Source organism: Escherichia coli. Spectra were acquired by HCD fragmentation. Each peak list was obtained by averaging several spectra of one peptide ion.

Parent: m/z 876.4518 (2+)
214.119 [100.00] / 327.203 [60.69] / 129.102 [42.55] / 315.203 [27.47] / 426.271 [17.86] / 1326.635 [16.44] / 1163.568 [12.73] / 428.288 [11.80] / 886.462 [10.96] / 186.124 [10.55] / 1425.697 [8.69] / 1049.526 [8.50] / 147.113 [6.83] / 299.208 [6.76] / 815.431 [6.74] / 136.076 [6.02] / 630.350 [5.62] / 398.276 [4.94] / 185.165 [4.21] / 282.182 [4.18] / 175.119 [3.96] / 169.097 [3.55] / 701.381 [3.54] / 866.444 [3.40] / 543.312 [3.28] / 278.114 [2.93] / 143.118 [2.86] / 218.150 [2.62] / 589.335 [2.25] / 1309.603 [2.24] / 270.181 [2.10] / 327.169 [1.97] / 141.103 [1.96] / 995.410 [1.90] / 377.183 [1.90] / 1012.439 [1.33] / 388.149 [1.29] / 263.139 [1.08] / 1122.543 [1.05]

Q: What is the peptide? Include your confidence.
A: [Carbamidomethyl]-VGIVYNYANASDLPAK (99%)

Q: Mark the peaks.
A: 214.119: b2+, 327.203: b3+, 129.102: a1+, 315.203: y3+, 426.271: b4+, 1326.635: y12+, 1163.568: y11+, 428.288: y4+, 886.462: y9+, 186.124: a2+, 1425.697: y13+, 1049.526: y10+, 147.113: y1+, 299.208: a3+, 815.431: y8+, 136.076: immonium Y, 630.350: y6+, 398.276: a4+, 282.182: LPA internal, 169.097: PA internal, 701.381: y7+, 866.444: b7+, 543.312: y5+, 278.114: YN internal, 218.150: y2+, 589.335: b5+, 1309.603: y12-NH3+, 270.181: GIV internal, 141.103: PA-CO internal, 377.183: VYN internal, 388.149: NASD internal, 263.139: VY internal

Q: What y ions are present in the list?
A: y1, y2, y3, y4, y5, y6, y7, y8, y9, y10, y11, y12 and y13.